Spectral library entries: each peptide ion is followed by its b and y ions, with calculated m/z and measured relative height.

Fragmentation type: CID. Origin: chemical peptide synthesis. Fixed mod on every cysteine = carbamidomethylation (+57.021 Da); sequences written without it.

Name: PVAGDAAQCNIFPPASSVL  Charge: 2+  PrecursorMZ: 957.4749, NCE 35
268.166: 0.01 b3
318.202: 0.01 y3
325.187: 0.01 b4
405.234: 0.02 y4
440.214: 0.01 b5
476.271: 0.01 y5
511.251: 0.02 b6
573.324: 0.02 y6
582.288: 0.02 b7
670.377: 0.90 y7
710.347: 0.04 b8
817.445: 0.24 y8
870.377: 0.04 b9
930.529: 0.03 y9
984.420: 0.01 b10
1044.572: 0.03 y10
1097.504: 0.23 b11
1204.603: 0.03 y11
1244.573: 1.00 b12
1332.662: 0.02 y12
1341.626: 0.01 b13
1403.699: 0.01 y13
1474.736: 0.01 y14
1509.715: 0.06 b15
1589.763: 0.01 y15
1596.748: 0.01 b16
1646.784: 0.01 y16
1683.780: 0.01 b17
1717.821: 0.01 y17
1816.890: 0.01 y18

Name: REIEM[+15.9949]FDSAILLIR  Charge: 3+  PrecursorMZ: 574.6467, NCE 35
175.119: 0.11 y1
200.121: 0.03 b3++
201.147: 0.19 y3++
286.151: 0.03 b2
288.203: 0.45 y2
314.231: 0.12 y5++
338.160: 0.14 b5++
393.266: 0.20 y7++
399.235: 0.10 b3
401.287: 0.61 y3
450.779: 0.03 y8++
469.208: 0.17 b7++
512.724: 0.16 b8++
514.371: 1.00 y4
524.313: 0.27 y9++
528.278: 0.21 b4
548.242: 0.58 b9++
604.784: 0.64 b10++
627.455: 0.47 y5
661.326: 0.81 b11++
662.352: 0.22 y11++
675.313: 0.13 b5
698.492: 0.15 y6
717.869: 0.98 b12++
774.411: 0.43 b13++
783.416: 0.04 y13++
785.524: 0.36 y7
822.381: 0.04 b6
900.551: 0.04 y8
937.408: 0.06 b7
1024.440: 0.03 b8
1047.620: 0.02 y9
1095.478: 0.14 b9
1208.562: 0.02 b10
1321.646: 0.01 b11

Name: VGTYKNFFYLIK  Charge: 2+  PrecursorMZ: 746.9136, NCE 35
258.145: 0.04 b3
260.197: 0.15 y2
332.177: 0.01 b6++
373.281: 0.13 y3
415.744: 0.01 y6++
421.208: 0.05 b4
472.766: 0.01 y7++
479.245: 0.01 b8++
536.344: 0.24 y4
549.303: 0.12 b5
560.777: 0.17 b9++
617.319: 0.15 b10++
618.345: 0.32 y9++
663.346: 0.09 b6
668.869: 0.45 y10++
673.861: 0.03 b11++
683.413: 0.16 y5
697.379: 0.62 y11++
810.414: 0.09 b7
830.481: 0.25 y6
944.524: 1.00 y7
957.483: 0.20 b8
1072.619: 0.43 y8
1120.546: 0.41 b9
1233.630: 0.64 b10
1235.682: 0.12 y9
1336.730: 0.02 y10
1346.714: 0.39 b11
1393.751: 0.01 y11

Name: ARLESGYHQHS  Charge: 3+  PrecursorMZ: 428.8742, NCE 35
171.118: 0.01 b3++
186.087: 0.01 y3++
228.146: 0.06 b2
235.640: 0.01 b4++
243.109: 0.08 y2
254.617: 0.28 y4++
279.156: 0.01 b5++
307.666: 0.03 b6++
336.148: 0.18 y5++
364.659: 0.14 y6++
371.167: 0.09 y3
389.198: 0.07 b7++
408.175: 1.00 y7++
457.728: 0.18 b8++
470.272: 0.72 b4
508.226: 0.40 y4
521.757: 0.55 b9++
529.239: 0.11 y9++
557.304: 0.07 b5
590.286: 0.85 b10++
607.289: 0.01 y10++
614.326: 0.59 b6
671.290: 0.04 y5
728.311: 0.02 y6
777.389: 0.35 b7
815.343: 0.02 y7
914.448: 0.04 b8
944.386: 0.01 y8
1042.506: 0.06 b9

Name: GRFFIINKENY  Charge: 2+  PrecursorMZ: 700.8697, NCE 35
214.130: 0.02 b2
296.124: 0.09 y2
311.179: 0.01 b5++
334.156: 0.01 y5++
361.198: 0.04 b3
425.167: 0.04 y3
447.240: 0.01 y7++
488.790: 0.07 b8++
508.267: 0.17 b4
553.262: 0.66 y4
553.311: 0.66 b9++
594.308: 0.03 y9++
610.333: 0.77 b10++
621.351: 0.82 b5
667.305: 0.37 y5
734.435: 1.00 b6
780.389: 0.23 y6
848.478: 0.61 b7
893.473: 0.07 y7
976.573: 0.72 b8
1040.541: 0.02 y8
1105.615: 0.33 b9
1187.609: 0.05 y9
1219.658: 0.01 b10

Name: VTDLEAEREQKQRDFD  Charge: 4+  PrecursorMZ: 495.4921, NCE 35
201.123: 0.04 b2
270.136: 0.01 y6+++
281.113: 0.01 y2
312.823: 0.01 y7+++
316.150: 0.01 b3
340.654: 0.01 y5++
355.837: 0.01 y8+++
396.140: 0.01 y3
404.701: 0.01 y6++
407.871: 0.01 y9+++
429.234: 0.01 b4
433.889: 0.01 b11+++
450.885: 0.01 y10+++
457.733: 0.01 b8++
468.730: 0.02 y7++
474.564: 0.03 y11+++
476.576: 0.01 b12+++
517.578: 0.02 y12+++
522.254: 0.01 b9++
528.609: 0.01 b13+++
552.241: 0.01 y4
555.273: 0.08 y13+++
558.277: 0.01 b5
566.952: 0.01 b14+++
586.283: 0.01 b10++
593.615: 1.00 y14+++
611.302: 0.01 y9++
615.974: 0.01 b15+++
627.298: 0.75 y15+++
650.331: 0.01 b11++
675.823: 0.01 y10++
680.300: 0.01 y5
711.342: 0.01 y11++
714.360: 0.01 b12++
758.357: 0.01 b7
775.863: 0.02 y12++
808.395: 0.01 y6
832.405: 0.01 y13++
889.919: 0.01 y14++
914.458: 0.01 b8
936.453: 0.01 y7
1043.500: 0.01 b9
1065.496: 0.01 y8
1171.559: 0.01 b10